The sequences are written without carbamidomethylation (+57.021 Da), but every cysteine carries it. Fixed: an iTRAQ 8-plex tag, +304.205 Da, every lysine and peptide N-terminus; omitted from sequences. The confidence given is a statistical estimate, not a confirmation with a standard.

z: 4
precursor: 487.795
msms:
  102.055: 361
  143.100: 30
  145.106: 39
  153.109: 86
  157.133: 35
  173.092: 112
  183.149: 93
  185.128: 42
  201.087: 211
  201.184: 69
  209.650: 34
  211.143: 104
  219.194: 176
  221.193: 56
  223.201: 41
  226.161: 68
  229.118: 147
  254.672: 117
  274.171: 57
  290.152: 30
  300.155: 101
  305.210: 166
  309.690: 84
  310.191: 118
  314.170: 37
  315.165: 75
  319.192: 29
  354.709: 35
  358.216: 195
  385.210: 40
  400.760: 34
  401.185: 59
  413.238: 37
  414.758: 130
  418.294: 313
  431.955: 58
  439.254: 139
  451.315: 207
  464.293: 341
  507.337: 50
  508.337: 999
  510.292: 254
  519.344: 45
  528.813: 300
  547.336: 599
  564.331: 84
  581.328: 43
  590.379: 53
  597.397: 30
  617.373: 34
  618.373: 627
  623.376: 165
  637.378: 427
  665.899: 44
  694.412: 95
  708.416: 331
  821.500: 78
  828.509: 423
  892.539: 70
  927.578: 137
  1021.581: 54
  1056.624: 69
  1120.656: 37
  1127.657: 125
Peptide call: LEAPIVQ[Deamidated]ALAEGK [99%]
Modifications: deamidation on Q7
Formula: C74[13C]14H150N20[15N]2O26
Matched intensity: 76%
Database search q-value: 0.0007
Protein: Heat shock protein Hsp70 (HSP70F, B7GE61)
Order taken from the database: none
Peak annotations:
451.315  y1
226.161  y1(2+)
508.337  y2
254.672  y2(2+)
637.378  y3
319.192  y3(2+)
708.416  y4
354.709  y4(2+)
821.500  y5
892.539  y6
1021.581  y7
1120.656  y8
617.373  y9(2+)
665.899  y10(2+)
418.294  b1
547.336  b2
618.373  b3
828.509  b5
927.578  b6
1056.624  b7
1127.657  b8
310.191  y3-H2O(2+)
519.344  a2
590.379  a3
157.133  int AL-CO
173.092  int EA-CO
183.149  int PI-CO
185.128  int AL
201.087  int EA
211.143  int PI
229.118  int VQ[Deamidated]
300.155  int VQ[Deamidated]A
314.170  int Q[Deamidated]AL
413.238  int IVQ[Deamidated]A
439.254  int PIVQ[Deamidated]
510.292  int PIVQ[Deamidated]A
623.376  int PIVQ[Deamidated]AL
102.055  imm(E)
305.210  tag ion

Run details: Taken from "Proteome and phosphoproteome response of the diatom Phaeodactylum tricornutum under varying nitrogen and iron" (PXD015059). The biological source of the sample is Phaeodactylum tricornutum. Peptides were generated by digestion with trypsin. Measurements were performed with LTQ Orbitrap Velos as the instrument.